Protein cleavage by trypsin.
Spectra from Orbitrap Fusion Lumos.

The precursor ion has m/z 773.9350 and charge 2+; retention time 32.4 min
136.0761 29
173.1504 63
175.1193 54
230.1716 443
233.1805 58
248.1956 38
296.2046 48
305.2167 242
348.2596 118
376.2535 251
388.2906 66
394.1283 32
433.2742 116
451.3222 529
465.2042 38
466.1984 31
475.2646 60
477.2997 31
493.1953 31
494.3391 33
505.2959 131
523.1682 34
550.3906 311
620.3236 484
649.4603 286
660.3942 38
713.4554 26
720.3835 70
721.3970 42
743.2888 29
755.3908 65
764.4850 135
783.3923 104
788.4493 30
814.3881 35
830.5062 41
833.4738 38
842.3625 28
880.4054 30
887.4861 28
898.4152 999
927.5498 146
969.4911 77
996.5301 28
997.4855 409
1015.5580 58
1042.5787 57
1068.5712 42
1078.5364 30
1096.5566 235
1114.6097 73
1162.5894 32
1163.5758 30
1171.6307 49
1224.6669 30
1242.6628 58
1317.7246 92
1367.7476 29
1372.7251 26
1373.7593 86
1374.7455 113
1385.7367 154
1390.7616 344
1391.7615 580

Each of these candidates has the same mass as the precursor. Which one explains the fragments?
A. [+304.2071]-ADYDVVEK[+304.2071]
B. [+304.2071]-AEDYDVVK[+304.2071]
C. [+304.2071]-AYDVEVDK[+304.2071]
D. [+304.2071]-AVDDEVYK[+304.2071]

(B)
Series b and y, matched ions: 4 for A, 14 for B, 4 for C and 5 for D.

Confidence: 99%
Peak annotations: 136.0761 Imm-Y; 305.2167 tag ion; 348.2596 a1; 376.2535 b1; 394.1283 internal DYD; 451.3222 y1; 477.2997 a2; 493.1953 internal DYDV; 505.2959 b2; 523.1682 internal EDYD; 550.3906 y2; 620.3236 b3; 649.4603 y3; 755.3908 a4; 764.4850 y4; 783.3923 b4; 880.4054 b5-H2O; 898.4152 b5; 927.5498 y5; 969.4911 a6; 997.4855 b6; 1042.5787 y6; 1078.5364 b7-H2O; 1096.5566 b7; 1171.6307 y7
Probable co-eluting peptide: [+304.2071]-QTADIYVK[+304.2071] (2+, m/z 773.46): 713.4554 y3; 720.3835 b4; 833.4738 b5; 996.5301 b6